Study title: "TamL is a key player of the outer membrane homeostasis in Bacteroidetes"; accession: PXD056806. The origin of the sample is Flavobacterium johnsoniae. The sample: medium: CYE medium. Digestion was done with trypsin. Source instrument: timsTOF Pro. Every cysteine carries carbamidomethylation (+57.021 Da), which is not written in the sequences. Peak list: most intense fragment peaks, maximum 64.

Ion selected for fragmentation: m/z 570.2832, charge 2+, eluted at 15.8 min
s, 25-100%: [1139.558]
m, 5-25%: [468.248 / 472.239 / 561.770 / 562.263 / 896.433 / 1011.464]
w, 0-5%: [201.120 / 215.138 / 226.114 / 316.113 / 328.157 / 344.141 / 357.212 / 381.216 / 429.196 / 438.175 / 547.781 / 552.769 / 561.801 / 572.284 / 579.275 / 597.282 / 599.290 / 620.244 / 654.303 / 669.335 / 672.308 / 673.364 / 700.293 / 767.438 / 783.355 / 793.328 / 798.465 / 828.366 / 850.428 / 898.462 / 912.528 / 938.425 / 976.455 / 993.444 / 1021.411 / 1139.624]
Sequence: KDIDAESSFK, firm
PTMs: none | Formula: C49H78N12O19 | Calculated monoisotopic mass: 1138.5506 Da | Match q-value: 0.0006 | From protein: Nucleotide-diphospho-sugar transferase (SAMN05444388_105259, A0A1M5P715) | Residues: 177-186 | Organism: Flavobacterium johnsoniae | Measured neutral mass: 1138.552 Da | Termini: one end was not made by the enzyme
Peak assignments:
  226.11 b2-H2O
  316.11 internal DAE
  357.21 b3
  381.22 y3
  429.20 internal IDAE
  468.25 y4
  472.24 b4
  561.77 p-NH3 2+
  579.28 y5-H2O
  597.28 y5
  654.30 b6-H2O
  672.31 b6
  783.36 y7
  828.37 b8-H2O
  896.43 y8
  993.44 b9
  1011.46 y9
  1139.56 p